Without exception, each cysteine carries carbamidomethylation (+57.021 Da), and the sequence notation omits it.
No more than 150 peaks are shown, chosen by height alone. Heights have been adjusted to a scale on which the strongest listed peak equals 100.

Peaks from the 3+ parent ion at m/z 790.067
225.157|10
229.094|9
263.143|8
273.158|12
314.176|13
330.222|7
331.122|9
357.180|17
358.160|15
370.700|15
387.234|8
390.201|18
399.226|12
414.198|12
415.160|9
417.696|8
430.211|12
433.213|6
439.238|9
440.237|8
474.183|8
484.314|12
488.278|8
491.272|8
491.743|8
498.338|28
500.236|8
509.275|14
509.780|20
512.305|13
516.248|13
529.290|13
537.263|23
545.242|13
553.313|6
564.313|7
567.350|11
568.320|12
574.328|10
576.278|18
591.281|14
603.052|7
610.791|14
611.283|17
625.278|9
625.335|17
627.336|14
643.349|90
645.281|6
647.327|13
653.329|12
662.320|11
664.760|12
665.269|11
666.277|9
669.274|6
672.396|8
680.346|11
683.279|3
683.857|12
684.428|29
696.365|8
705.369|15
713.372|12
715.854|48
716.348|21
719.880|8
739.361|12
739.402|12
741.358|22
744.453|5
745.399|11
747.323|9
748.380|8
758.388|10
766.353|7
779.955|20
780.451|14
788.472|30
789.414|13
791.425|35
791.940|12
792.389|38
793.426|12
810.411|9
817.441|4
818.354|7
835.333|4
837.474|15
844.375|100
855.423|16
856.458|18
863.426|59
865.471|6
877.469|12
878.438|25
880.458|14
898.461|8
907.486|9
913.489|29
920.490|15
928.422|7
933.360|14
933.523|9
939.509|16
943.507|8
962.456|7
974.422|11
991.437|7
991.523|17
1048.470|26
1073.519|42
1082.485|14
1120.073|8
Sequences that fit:
#1 TPSLLMPPTPIM[Oxidation]CGGDWPLLR: secure, 99%
Modified residues: oxidation on M12; Calculated monoisotopic mass: 2367.1789 Da; Explained intensity: 27%; Measured neutral mass: 2367.179 Da
Annotation: 399.226 = b4; 439.238 = internal-LMPP; 484.314 = a5; 498.338 = y4; 512.305 = b5; 537.263 = y9^2; 610.791 = y10^2; 625.335 = b6-18; 643.349 = b6; 653.329 = internal-PPTPIM[Oxidation]; 684.428 = y5; 715.854 = y12^2; 856.458 = y7; 863.426 = y15^2; 913.489 = y8; 920.490 = b9-18; 1073.519 = y9

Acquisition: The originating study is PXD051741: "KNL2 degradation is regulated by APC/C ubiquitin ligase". Source species: Arabidopsis thaliana. The proteins underwent trypsin digestion. These spectra were measured on maXis.